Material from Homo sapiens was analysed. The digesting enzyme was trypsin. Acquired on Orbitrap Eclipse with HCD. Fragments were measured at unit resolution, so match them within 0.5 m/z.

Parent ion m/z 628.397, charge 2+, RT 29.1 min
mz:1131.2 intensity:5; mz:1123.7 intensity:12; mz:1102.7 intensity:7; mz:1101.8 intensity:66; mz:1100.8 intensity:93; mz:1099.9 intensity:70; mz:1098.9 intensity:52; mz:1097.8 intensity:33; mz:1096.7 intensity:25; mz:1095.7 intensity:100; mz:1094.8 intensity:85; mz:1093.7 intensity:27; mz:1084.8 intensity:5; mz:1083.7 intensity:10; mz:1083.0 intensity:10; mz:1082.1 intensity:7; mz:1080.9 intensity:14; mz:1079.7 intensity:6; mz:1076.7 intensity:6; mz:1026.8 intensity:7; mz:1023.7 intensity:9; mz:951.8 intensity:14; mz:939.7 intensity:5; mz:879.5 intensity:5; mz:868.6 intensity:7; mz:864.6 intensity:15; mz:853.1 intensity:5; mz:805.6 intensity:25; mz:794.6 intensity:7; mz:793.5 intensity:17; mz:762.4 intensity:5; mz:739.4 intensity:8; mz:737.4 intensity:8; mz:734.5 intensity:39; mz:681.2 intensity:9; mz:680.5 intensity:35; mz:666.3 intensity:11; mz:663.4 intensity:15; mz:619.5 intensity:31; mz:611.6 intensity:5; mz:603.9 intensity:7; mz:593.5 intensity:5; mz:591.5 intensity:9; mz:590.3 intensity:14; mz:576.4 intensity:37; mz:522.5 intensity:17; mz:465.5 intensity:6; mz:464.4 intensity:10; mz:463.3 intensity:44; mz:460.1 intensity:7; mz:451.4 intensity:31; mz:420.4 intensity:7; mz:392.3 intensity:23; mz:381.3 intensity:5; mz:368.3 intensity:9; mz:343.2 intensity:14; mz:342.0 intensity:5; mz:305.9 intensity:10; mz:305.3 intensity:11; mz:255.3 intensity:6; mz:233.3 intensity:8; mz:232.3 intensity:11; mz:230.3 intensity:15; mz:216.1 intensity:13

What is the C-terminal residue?
The residue is lysine (K).

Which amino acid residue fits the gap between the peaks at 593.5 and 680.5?
The match is serine (S): gap 87.0, residue mass 87.0.

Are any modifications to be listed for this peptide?
Yes, it bears a TMTpro tag on the N-terminus and a TMTpro tag on K7.

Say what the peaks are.
451.4 [y(1) +K(+304.21)], 522.5 [y(2) +A], 593.5 [y(3) +A], 680.5 [y(4) +S], 793.5 [y(5) +I], 864.6 [y(6) +A], 392.3 [b(1) +(+304.21)-S], 463.3 [b(2) +A], 576.4 [b(3) +I], 663.4 [b(4) +S], 734.5 [b(5) +A], 805.6 [b(6) +A], 619.5 [p-H2O++], 464.4 [b(2) iso1], 794.6 [y(5) iso1]

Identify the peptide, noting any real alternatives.
1. (+304.21)-SAISAAK(+304.21) (confidence 99%)